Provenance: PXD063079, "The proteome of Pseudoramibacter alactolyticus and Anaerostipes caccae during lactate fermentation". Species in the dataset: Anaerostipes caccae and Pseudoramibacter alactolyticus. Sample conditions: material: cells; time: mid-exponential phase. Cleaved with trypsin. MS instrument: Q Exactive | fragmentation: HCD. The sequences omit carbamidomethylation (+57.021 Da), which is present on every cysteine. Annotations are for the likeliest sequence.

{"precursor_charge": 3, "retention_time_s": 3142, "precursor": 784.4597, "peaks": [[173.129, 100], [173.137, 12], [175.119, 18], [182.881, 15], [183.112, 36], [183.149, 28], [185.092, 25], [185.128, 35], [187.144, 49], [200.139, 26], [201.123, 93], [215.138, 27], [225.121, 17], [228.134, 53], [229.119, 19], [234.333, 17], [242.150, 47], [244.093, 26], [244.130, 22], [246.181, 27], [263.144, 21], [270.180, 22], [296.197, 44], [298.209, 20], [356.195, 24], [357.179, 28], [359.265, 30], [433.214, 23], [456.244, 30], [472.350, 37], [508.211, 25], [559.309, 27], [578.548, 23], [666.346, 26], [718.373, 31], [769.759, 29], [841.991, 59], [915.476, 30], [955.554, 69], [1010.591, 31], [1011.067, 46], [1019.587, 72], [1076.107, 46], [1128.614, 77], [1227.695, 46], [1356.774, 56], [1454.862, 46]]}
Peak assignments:
- y2 +VK, 246.181
- y3 +L, 359.265
- y4 +I, 472.350
- y10, 1128.614
- y11 +V, 1227.695
- y13 +VK, 1454.862
- y15(2+) +EV, 841.991
- y17(2+) +NL, 955.554
- y18(2+) +Q, 1019.587
- b2 +VT, 201.123
- y18-NH3(2+), 1011.067
- b2-H2O, 183.112
- b3-H2O, 296.197
- a2, 173.129
- TI-CO internal, 187.144
- NL-CO internal, 200.139
- TI internal, 215.138
- NL internal, 228.134
- EV internal, 229.119
- IQ internal, 242.150
- EN internal, 244.093
- IQN internal, 356.195
- NLE internal, 357.179
- NLEV internal, 456.244
What it could be: {"VTIQNLEVVKVDAENNIILVK": "near certain, 99%"}
Molecular formula: C105H183N27O33 | Calculated mass: 2350.3472 Da | Explained intensity: 65% | Protein: Large ribosomal subunit protein uL3 (rplC, B0MGT7) | Neutral mass: 2350.357 Da | Order taken from the database: V1-T2, N5-L6, E7-V8, V9-K10, D12-I17, V20-K21